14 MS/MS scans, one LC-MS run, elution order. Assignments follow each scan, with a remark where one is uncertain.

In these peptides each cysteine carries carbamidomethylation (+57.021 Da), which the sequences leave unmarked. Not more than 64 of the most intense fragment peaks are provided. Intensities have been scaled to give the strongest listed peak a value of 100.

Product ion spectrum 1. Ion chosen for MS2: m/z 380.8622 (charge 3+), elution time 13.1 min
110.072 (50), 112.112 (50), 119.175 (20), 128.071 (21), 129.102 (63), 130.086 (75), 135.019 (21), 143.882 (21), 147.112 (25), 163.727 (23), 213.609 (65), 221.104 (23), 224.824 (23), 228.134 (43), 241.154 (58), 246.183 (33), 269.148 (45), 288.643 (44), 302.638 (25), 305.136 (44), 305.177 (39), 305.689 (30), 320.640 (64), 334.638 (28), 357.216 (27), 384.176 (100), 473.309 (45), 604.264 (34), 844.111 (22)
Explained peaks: b3 = 384.176, y1-NH3 = 130.086, y1-H2O = 129.102, a2 = 241.154, imm H = 110.072, a1 = 112.112, b2 = 269.148, y4 = 473.309, VQ internal = 228.134, y2 = 246.183, y5 2+ = 305.689, b5 2+ = 334.638, y3-NH3 = 357.216, y1 = 147.112
Ranked matches: {"[Delta:H(2)C(2)]-IEDM[Oxidation]HVQVK": "probable, 85%"}
Matched intensity: 58%

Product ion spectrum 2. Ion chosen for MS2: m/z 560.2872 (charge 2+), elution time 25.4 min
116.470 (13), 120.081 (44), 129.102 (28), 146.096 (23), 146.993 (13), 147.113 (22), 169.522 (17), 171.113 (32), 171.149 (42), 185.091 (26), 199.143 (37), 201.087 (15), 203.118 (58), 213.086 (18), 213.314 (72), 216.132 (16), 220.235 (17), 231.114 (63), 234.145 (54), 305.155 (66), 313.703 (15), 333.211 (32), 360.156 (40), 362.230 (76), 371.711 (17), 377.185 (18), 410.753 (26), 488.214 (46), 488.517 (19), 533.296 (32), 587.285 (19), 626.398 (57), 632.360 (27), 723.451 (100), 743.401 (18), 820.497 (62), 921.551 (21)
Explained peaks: b2 = 231.114, a2 = 203.118, y2 = 234.145, b4 = 488.214, imm F = 120.081, b3 = 360.156, y3 = 333.211, y5 = 533.296, y1-H2O = 129.102, y6 = 632.360, a1 = 146.096, y1 = 147.113, b5 = 587.285, y7-NH3 = 743.401, y7-H2O 2+ = 371.711, y2-H2O = 216.132
Ranked matches: {"[Delta:H(2)C(2)]-FGEQVAEVSK": "probable, 90%"}
Matched intensity: 41% | Taxon: Gasterosteus aculeatus

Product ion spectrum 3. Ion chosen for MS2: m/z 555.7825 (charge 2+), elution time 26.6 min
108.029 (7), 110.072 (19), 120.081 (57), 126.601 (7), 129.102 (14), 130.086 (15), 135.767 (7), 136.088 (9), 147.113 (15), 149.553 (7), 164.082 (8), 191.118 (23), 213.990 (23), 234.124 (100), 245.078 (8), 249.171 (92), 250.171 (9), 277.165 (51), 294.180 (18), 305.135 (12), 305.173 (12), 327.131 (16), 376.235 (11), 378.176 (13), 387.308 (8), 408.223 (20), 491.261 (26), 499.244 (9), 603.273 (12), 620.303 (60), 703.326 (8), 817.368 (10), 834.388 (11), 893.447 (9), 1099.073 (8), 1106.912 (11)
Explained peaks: a2 = 249.171, y5 = 620.303, imm F = 120.081, b2 = 277.165, b4 = 491.261, y3 = 408.223, imm H = 110.072, y2 = 294.180, PDN internal = 327.131, y1-NH3 = 130.086, y1 = 147.113, y1-H2O = 129.102, y5-NH3 = 603.273, b3 = 376.235, y7 = 834.388, b7 = 817.368
Ranked matches: {"[Delta:H(2)C(2)]-LHVDPDNFK": "probable, 85%"}
Matched intensity: 60%

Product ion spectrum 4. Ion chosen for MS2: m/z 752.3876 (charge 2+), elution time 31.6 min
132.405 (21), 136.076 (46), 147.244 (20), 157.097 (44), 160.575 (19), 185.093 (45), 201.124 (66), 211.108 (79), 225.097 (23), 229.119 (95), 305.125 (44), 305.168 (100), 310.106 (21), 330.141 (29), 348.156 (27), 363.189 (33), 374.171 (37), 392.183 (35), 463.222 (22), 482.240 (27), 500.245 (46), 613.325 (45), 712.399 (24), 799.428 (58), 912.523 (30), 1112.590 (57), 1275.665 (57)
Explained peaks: b2 = 229.119, b2-H2O = 211.108, a2 = 201.124, y7 = 799.428, y10 = 1112.590, y11 = 1275.665, y4 = 500.245, imm Y = 136.076, y5 = 613.325, b3-H2O = 374.171, b3 = 392.183, y3 = 363.189, y8 = 912.523, y4-H2O = 482.240, y6 = 712.399, HS internal = 225.097, b4 = 463.222
Ranked matches: {"[Delta:H(2)C(2)]-TTYAELSVLHSEK": "probable, 85%"}
Matched intensity: 68%

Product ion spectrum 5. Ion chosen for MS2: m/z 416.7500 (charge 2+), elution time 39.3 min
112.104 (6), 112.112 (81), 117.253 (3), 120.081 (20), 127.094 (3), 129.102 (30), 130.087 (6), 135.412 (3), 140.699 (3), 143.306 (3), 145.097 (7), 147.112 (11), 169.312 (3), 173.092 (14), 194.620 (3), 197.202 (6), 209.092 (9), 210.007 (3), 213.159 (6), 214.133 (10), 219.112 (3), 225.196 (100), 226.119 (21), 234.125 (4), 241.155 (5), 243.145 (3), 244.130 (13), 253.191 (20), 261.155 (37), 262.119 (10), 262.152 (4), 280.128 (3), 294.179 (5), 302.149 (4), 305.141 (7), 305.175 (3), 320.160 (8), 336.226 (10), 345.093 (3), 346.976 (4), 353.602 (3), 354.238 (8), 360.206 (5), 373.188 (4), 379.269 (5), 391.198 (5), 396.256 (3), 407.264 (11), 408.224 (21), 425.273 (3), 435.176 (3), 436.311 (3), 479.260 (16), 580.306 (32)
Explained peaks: a2 = 225.196, a1 = 112.112, y2 = 261.155, y5 = 580.306, y1-H2O = 129.102, y3 = 408.224, b2 = 253.191, imm F = 120.081, y4 = 479.260, TA internal = 173.092, y2-NH3 = 244.130, b4-H2O = 407.264, y1 = 147.112, b3-H2O = 336.226, FN internal = 262.119, b3 = 354.238, TAF internal = 320.160, TA-CO internal = 145.097, y1-NH3 = 130.087, y3-NH3 = 391.198, FN-CO internal = 234.125, TAF-H2O internal = 302.149, b4 = 425.273, AF internal = 219.112, y2-H2O = 243.145
Ranked matches: {"[Delta:H(2)C(2)]-LLTAFNK": "probable, 90%"}
Matched intensity: 77% | Taxon: Gasterosteus aculeatus

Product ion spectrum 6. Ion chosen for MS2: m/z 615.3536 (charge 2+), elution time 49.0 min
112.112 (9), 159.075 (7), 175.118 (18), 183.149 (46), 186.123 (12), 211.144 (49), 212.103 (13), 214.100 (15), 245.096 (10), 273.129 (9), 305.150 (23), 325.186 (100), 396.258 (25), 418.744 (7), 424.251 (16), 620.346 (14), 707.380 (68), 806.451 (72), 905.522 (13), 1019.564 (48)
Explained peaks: b3 = 325.186, y7 = 806.451, y6 = 707.380, b2 = 211.144, y9 = 1019.564, a2 = 183.149, a4 = 396.258, y1 = 175.118, b4 = 424.251, y5 = 620.346, y8 = 905.522, a1 = 112.112
Ranked matches: {"[Delta:H(2)C(2)]-LANVVSGFQLR": "likely, 80%"}

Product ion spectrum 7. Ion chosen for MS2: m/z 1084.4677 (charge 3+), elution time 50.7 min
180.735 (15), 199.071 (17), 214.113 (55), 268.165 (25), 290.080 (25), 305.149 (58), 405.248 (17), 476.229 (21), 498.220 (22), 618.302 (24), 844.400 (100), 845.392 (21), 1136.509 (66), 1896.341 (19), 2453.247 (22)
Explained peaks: y8 = 844.400, y10 = 1136.509, EC internal = 290.080, b3-H2O = 268.165, y6 = 618.302, PEAAE internal = 498.220, y4 = 476.229
Ranked matches: {"ATLFYSPDNDADTSVECEVYEPEAAEAEK picked at isotope +1": "possible, 60%"}

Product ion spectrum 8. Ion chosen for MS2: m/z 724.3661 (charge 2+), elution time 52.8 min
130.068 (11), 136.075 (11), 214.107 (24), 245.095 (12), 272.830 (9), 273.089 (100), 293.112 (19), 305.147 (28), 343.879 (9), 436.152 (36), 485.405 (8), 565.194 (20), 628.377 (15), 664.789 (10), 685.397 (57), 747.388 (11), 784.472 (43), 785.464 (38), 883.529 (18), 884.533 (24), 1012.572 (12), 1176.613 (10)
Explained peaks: b2 = 273.089, y7 = 685.397, y8 = 784.472, b3 = 436.152, b4 = 565.194, YE internal = 293.112, y9 = 883.529, y6 = 628.377, a2 = 245.095, y10 = 1012.572, a1 = 130.068, imm Y = 136.075
Ranked matches: {"[Delta:H(2)C(2)]-MDYEVVGPAALTR": "probable, 85%"}
Matched intensity: 68%

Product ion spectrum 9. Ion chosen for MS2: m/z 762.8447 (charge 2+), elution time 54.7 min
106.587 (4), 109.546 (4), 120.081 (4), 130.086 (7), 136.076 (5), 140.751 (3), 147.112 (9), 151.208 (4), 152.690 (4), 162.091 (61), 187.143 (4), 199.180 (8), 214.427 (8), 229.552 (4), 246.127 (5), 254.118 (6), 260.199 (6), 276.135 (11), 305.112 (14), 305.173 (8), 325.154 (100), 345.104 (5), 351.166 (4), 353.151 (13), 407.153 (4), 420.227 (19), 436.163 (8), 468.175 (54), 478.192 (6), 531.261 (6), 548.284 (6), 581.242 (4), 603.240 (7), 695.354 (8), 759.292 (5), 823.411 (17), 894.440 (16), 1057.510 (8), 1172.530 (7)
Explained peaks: a2 = 325.154, a1 = 162.091, b3 = 468.175, y3 = 420.227, y7 = 823.411, y8 = 894.440, b2 = 353.151, FQ internal = 276.135, y1 = 147.112, y5 = 695.354, y9 = 1057.510, FQC internal = 436.163, y10 = 1172.530, y1-NH3 = 130.086, y4-NH3 = 531.261, y4 = 548.284, y2 = 260.199, imm Y = 136.076, b6 = 759.292, imm F = 120.081, DYAG internal = 407.153
Ranked matches: {"[Delta:H(2)C(2)]-YYDYAGAFQCLK": "probable, 90%"}
Matched intensity: 79%

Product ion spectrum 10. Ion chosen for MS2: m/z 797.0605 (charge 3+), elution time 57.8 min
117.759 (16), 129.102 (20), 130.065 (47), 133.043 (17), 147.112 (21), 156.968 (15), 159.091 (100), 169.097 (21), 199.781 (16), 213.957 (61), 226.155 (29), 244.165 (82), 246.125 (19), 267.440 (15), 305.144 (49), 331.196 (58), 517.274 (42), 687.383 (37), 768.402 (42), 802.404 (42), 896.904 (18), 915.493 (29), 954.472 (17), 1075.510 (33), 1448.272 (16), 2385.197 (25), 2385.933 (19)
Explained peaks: imm W = 159.091, y2 = 244.165, y3 = 331.196, y7 = 802.404, b7 = 768.402, y4 = 517.274, y6 = 687.383, y9 = 1075.510, y8 = 915.493, b2 = 226.155, y1 = 147.112, PA internal = 169.097, y1-H2O = 129.102, b8 = 954.472, imm C(cam) = 133.043
Ranked matches: {"KPAVEGWWATSTCLDGIWSPK": "confident, 99%"}
Matched intensity: 65%

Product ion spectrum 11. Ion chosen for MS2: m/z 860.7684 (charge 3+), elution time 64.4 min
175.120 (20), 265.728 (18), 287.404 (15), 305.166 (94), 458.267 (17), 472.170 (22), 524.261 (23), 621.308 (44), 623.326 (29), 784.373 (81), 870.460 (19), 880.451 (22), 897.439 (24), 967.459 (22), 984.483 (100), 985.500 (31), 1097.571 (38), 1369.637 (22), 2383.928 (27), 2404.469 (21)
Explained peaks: y8 = 984.483, y6 = 784.373, y5 = 621.308, y9 = 1097.571, b5 = 623.326, b4 = 524.261, b13 = 1369.637, y8-NH3 = 967.459, y1 = 175.120
Ranked matches: {"VTWHVSGLGSETDIISLYFQGNR picked at isotope +1": "probable, 90%"}
Matched intensity: 55%

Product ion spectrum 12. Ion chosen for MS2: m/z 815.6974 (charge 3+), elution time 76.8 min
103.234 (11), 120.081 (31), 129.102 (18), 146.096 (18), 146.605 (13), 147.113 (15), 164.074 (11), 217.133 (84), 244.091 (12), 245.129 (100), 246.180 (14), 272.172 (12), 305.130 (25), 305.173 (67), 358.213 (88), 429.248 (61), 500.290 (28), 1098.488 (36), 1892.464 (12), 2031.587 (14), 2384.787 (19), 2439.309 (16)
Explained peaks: b2 = 245.129, b3 = 358.213, a2 = 217.133, b4 = 429.248, y10 = 1098.488, imm F = 120.081, b5 = 500.290, y1-H2O = 129.102, y1 = 147.113, y2 = 246.180, AGD internal = 244.091
Ranked matches: {"[Delta:H(2)C(2)]-AFLAAGDADGDGM[Oxidation]IGMDEFAAMVK": "possible, 40%"}

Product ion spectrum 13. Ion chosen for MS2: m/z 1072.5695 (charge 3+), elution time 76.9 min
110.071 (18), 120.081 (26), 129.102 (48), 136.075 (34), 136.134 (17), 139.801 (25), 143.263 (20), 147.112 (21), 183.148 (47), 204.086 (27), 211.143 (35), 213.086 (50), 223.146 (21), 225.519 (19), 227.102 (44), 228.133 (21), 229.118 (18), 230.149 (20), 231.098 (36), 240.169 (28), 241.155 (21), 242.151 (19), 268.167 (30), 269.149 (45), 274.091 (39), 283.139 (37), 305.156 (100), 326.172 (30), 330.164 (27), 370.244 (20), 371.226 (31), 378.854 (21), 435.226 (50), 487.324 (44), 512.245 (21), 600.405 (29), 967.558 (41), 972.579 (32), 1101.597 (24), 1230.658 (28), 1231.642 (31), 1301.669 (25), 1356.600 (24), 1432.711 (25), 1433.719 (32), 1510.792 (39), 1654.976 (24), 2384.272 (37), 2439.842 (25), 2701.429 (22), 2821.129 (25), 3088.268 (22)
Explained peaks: b2-H2O = 213.086, y1-H2O = 129.102, y4 = 487.324, b2 = 231.098, imm Y = 136.075, y9 = 972.579, y13 isotope = 1433.719, y3-NH3 = 371.226, LGP internal = 268.167, y5 = 600.405, y11 = 1230.658, b3 = 330.164, y13 = 1432.711, y12 = 1301.669, y10 = 1101.597, PDWL internal = 512.245, y1 = 147.112, y3-H2O = 370.244
Ranked matches: {"TEVTKPDWLGYLGPLLMAEEGDTVIVQLK": "probable, 90%"}
Matched intensity: 35%

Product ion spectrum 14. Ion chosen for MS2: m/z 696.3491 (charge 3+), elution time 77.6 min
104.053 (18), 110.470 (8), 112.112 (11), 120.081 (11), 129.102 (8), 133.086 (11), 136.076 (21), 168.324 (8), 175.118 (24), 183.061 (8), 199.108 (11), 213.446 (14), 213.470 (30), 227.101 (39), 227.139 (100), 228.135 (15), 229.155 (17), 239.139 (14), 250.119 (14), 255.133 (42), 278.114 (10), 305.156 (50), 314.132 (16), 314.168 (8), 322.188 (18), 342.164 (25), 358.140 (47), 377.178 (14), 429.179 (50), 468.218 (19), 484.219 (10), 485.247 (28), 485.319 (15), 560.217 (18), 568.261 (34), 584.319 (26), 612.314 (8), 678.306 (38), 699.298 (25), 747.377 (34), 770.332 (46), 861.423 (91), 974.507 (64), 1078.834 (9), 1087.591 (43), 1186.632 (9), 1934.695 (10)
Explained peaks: a2 = 227.139, y6 = 861.423, y7 = 974.507, y2-NH3 = 305.156, PEMA internal = 429.179, PEM internal = 358.140, b7 = 770.332, y8 = 1087.591, b2 = 255.133, PE internal = 227.101, y5 = 747.377, b5 = 568.261, y3 = 485.247, y4 = 584.319, b3 = 342.164, b6 = 699.298, y1 = 175.118, imm Y = 136.076, y3-NH3 = 468.218, PEMAM internal = 560.217, y2 = 322.188, imm M = 104.053, SPE internal = 314.132, IN internal = 228.135, NY-CO internal = 250.119, NYV internal = 377.178, imm F = 120.081, PE-CO internal = 199.108, NY internal = 278.114, a3 = 314.168
Ranked matches: {"[Delta:H(2)C(2)]-DLSPEMAMVLINYVYFR": "probable, 90%"}
Matched intensity: 81%

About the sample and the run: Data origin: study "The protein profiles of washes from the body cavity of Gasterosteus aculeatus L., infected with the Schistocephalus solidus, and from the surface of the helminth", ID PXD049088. Organisms in this study: Gasterosteus aculeatus and Schistocephalus solidus. The study characterises excretory–secretory proteins likely involved in the interaction between the tapeworm Schistocephalus solidus and its intermediate host, the three-spined stickleback. Combined washes of the body cavity of infected fish and of the parasite surface (samples 5–8) were compared with body cavity washes of uninfected fish (samples 1–4) by nLC–MS/MS. The sample: setting: wild-caught, freshwater lake. Digestion of the proteins employed trypsin. For these measurements the instrument was Q Exactive HF-X.